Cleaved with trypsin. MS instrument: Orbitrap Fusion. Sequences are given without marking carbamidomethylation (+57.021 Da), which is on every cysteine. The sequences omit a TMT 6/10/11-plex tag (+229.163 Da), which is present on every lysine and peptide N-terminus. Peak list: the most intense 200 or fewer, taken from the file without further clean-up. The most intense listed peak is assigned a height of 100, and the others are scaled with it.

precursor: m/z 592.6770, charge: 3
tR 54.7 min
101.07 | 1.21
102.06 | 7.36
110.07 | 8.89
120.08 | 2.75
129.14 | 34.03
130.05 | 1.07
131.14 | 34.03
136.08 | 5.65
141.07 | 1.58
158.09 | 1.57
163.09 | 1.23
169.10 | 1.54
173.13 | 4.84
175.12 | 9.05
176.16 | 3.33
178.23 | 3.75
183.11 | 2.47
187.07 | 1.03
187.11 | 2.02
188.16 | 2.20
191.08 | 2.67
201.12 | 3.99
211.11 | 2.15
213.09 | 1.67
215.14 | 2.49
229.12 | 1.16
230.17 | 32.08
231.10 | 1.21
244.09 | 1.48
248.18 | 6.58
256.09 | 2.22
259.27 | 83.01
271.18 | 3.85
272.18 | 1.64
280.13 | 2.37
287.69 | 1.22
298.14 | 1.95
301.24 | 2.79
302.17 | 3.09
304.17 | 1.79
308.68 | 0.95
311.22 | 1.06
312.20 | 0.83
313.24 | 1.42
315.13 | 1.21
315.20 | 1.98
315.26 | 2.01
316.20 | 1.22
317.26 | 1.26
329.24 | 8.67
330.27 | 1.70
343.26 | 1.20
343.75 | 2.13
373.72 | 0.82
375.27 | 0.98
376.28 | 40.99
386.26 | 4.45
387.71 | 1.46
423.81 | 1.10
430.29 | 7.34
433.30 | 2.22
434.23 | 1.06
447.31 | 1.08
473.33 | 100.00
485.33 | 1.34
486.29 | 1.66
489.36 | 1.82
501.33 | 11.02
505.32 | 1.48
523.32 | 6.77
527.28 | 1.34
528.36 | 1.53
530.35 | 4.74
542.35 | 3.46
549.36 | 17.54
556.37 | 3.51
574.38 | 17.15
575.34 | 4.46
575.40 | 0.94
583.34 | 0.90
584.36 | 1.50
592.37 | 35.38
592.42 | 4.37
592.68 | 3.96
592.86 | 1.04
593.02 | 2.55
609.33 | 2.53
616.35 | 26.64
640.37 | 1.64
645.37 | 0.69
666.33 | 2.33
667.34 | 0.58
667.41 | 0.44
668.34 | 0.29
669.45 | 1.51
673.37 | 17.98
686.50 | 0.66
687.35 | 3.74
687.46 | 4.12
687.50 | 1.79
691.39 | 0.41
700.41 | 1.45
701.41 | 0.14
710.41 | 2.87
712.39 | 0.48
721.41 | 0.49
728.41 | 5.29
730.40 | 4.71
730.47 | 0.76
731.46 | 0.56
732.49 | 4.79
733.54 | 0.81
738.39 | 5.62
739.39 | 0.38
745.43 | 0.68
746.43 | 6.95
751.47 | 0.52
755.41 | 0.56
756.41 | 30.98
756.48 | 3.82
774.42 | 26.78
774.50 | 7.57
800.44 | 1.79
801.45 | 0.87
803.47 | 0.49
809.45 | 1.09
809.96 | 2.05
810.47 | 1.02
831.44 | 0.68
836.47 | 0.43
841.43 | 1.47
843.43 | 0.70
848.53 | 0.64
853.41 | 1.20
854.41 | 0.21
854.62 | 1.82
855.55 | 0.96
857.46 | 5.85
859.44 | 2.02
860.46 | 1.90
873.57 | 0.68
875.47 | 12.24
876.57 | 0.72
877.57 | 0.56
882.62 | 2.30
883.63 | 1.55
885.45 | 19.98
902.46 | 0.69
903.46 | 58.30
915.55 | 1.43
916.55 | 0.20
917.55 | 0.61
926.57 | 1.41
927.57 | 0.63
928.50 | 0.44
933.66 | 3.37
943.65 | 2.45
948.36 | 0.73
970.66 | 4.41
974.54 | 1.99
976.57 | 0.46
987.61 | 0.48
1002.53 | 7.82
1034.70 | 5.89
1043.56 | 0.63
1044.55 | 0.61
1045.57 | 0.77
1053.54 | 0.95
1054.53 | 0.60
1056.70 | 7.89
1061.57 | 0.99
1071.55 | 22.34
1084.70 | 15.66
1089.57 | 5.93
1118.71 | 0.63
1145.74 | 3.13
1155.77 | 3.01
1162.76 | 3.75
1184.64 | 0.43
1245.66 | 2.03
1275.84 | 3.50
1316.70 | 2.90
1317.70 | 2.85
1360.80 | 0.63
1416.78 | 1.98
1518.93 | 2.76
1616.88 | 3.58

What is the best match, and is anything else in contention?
{"VTADGTEVSLTPK": 0.99}

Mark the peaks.
imm. E (102.06) | reporter (129.14) | reporter (131.14) | int. VS-18 (169.10) | int. SL-28 (173.13) | int. SL-18 (183.11) | int. AD (187.07) | int. VS (187.11) | int. SL (201.12) | int. EV-18 (211.11) | int. TE-18 (213.09) | int. LT (215.14) | int. EV (229.12) | intact tag (230.17) | int. TE (231.10) | int. ADG (244.09) | y3^2 (287.69) | a1 (301.24) | int. SLT (302.17) | b1 (329.24) | y1 (376.28) | b2 (430.29) | y2 (473.33) | b3 (501.33) | y3-18 (556.37) | y3 (574.38) | parent^3 (592.68) | b4 (616.35) | y4-18 (669.45) | b5 (673.37) | y4 (687.46) | a6 (746.43) | b6-18 (756.41) | y5-18 (756.48) | b6 (774.42) | y5 (774.50) | y6-18 (855.55) | y6 (873.57) | a7 (875.47) | b7-18 (885.45) | b7 (903.46) | a8 (974.54) | b8 (1002.53) | a9 (1061.57) | b9-18 (1071.55) | b9 (1089.57) | b10-18 (1184.64)

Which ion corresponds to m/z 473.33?
m/z 473.33 represents y2, namely the last 2 residues (PK), charge 1+.

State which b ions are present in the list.
b1, b2, b3, b4, b5, b6, b7, b8 and b9.

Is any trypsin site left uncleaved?
No.

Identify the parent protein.
Transcriptional regulatory protein ResD (resD, P35163), residues 154 to 166.